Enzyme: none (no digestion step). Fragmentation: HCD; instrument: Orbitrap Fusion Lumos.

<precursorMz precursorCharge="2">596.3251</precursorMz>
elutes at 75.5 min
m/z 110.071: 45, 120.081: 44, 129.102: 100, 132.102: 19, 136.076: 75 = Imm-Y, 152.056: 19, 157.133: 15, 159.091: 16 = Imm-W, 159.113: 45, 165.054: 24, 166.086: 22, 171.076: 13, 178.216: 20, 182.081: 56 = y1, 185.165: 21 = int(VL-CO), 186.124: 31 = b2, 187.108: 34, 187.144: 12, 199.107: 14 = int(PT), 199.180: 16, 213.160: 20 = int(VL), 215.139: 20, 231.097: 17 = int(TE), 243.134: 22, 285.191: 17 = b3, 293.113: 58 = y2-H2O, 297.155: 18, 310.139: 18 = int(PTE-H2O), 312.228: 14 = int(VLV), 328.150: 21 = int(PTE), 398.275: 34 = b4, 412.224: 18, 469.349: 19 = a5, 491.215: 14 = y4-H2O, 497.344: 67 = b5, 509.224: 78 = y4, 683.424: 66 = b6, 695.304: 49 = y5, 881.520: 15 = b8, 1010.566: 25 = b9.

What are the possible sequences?
GKVLVWPTEY
Estimated confidence: very high, 99%

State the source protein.
UDP-glucuronosyltransferase 2B15 (UGT2B15, P54855), residues 24 to 33; number of other genes with the same peptide: 1.